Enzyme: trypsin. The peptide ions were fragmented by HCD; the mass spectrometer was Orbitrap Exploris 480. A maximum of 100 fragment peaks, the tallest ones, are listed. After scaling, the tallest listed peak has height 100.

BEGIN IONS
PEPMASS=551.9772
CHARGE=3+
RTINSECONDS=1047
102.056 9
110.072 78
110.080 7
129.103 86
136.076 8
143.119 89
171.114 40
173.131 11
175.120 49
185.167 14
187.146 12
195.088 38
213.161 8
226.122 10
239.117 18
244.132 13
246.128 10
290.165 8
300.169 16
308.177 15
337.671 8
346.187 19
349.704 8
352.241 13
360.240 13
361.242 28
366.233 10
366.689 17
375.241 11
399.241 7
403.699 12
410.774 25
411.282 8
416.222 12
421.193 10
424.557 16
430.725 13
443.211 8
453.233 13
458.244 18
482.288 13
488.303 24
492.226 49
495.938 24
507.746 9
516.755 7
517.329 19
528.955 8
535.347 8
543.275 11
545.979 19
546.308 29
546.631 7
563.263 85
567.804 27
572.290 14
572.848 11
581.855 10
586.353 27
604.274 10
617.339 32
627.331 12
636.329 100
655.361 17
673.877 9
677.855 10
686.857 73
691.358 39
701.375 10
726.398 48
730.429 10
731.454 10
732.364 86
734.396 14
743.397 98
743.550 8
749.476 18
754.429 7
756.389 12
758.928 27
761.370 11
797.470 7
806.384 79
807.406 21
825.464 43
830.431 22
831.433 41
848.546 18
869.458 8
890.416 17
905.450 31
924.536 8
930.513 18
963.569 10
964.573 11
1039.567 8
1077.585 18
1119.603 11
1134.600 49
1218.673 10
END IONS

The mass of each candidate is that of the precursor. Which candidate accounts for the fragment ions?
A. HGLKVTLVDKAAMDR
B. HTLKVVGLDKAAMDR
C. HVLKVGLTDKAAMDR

A. Ion matches (b and y): 23 for A, 14 for B and 13 for C.

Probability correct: 99%
Assigned peaks: 110.072 [Imm-H], 175.120 [y1], 195.088 [b2], 290.165 [b3-H2O], 308.177 [b3], 337.671 [y6-NH3²⁺], 346.187 [y6²⁺], 366.233 [b7-H2O²⁺], 375.241 [b7²⁺], 403.699 [y7²⁺], 421.193 [y3], 453.233 [y8²⁺], 482.288 [b9²⁺], 492.226 [y4], 517.329 [b5-H2O], 535.347 [b5], 545.979 [precursor-H2O³⁺], 546.308 [precursor-NH3³⁺], 563.263 [y5], 572.848 [b11-H2O²⁺], 581.855 [b11²⁺], 673.877 [y12²⁺], 691.358 [y6], 730.429 [y13²⁺], 731.454 [b7-H2O], 749.476 [b7], 758.928 [y14²⁺], 806.384 [y7], 848.546 [b8], 905.450 [y8], 963.569 [b9], 964.573 [b9 isotope], 1119.603 [y10], 1218.673 [y11]
Apparently also in the isolation window: AVLTHGFVVDEQGRK (3+), giving 171.114 [b2], 360.240 [y3], 617.339 [y5], 726.398 [b7], 732.364 [y6], 825.464 [b8], 831.433 [y7], 924.536 [b9], 930.513 [y8], 1039.567 [b10], 1134.600 [y10]